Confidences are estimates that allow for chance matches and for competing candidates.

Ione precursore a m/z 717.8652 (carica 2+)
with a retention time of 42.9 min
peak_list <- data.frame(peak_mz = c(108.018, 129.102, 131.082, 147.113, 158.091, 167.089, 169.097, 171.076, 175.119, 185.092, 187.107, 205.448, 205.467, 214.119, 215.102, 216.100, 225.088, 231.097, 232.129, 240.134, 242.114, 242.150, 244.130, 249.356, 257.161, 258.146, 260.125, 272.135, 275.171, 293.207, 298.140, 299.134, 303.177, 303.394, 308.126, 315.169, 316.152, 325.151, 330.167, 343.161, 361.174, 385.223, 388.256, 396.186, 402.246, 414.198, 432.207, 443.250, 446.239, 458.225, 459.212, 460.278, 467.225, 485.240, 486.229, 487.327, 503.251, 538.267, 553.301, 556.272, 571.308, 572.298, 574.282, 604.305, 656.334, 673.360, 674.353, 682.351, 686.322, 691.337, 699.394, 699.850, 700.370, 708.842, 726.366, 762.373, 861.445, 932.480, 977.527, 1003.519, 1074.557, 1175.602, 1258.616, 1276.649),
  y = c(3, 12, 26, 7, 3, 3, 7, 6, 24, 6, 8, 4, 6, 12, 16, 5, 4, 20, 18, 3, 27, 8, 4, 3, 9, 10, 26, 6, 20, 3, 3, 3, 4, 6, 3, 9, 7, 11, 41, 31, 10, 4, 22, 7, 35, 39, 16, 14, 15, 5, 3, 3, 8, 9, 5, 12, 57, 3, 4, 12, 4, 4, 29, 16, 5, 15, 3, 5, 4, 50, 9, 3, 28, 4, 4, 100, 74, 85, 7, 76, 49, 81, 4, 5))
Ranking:
* (cam)-TTTAAAVASTGPSSR (prob. 80%)
* none of these (prob. 20%)
Marked peaks:
- a1+, 131.082
- y1-NH3+, 158.091
- y1+, 175.119
- internal PS, 185.092
- internal AAA, 214.119
- a2+, 232.129
- internal VAS-H2O, 240.134
- b2-H2O+, 242.114
- internal AAV, 242.150
- internal TAA, 244.130
- internal VAS, 258.146
- b2+, 260.125
- internal TAAA, 315.169
- b3-H2O+, 343.161
- b3+, 361.174
- b4-H2O+, 414.198
- b4+, 432.207
- y4+, 446.239
- y10-NH3++, 458.225
- b5-H2O+, 485.240
- y5-NH3+, 486.229
- b5+, 503.251
- b6-H2O+, 556.272
- b6+, 574.282
- y6+, 604.305
- b7+, 673.360
- y7+, 691.337
- y8+, 762.373
- y9+, 861.445
- b10+, 932.480
- y11+, 1003.519
- y12+, 1074.557
- y13+, 1175.602
- y14+, 1276.649

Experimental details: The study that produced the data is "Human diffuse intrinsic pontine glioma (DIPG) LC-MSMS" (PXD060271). Sampled organism(s): Homo sapiens. Recorded for this sample: material: cells; extract: anti-Flag immunoprecipitation. The proteins had been digested by trypsin. Fragment spectra were generated by HCD and measured on Q Exactive HF.